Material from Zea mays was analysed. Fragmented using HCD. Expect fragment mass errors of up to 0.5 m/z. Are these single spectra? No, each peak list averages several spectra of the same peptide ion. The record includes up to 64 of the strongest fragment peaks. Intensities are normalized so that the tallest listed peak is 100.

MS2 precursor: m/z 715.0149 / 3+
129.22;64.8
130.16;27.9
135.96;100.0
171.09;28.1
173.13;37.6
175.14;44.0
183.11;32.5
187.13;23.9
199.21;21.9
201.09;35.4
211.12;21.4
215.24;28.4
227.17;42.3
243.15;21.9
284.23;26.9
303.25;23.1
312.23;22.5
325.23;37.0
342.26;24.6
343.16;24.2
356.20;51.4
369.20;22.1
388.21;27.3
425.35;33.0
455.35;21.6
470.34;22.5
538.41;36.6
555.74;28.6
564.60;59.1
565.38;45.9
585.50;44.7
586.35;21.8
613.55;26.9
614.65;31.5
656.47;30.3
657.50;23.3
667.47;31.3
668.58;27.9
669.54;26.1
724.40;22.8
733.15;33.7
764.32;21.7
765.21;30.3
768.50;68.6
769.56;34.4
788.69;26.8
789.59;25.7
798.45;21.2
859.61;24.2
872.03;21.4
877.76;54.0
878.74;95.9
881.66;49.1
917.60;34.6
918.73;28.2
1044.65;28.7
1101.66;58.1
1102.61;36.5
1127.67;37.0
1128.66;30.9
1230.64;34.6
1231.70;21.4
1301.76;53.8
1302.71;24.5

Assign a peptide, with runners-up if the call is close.
GDNTPEEVAEGYLTELIHR
Estimated confidence: firm

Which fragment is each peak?
135.96 Y immonium | 173.13 b2 | 175.14 y1 | 243.15 b5++ | 312.23 y2 | 388.21 b4 | 425.35 y3 | 538.41 y4 | 667.47 y5 | 768.50 y6 | 769.56 y6 13C | 878.74 y15++ | 881.66 y7 | 1044.65 y8 | 1101.66 y9 | 1102.61 y9 13C | 1230.64 y10 | 1231.70 y10 13C | 1301.76 y11 | 1302.71 y11 13C

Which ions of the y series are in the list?
y1, y2, y3, y4, y5, y6, y7, y8, y9, y10, y11 and y15.

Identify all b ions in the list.
b2, b4 and b5.

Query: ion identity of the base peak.
Peak m/z 135.96 -> Y immonium: the immonium ion of tyrosine.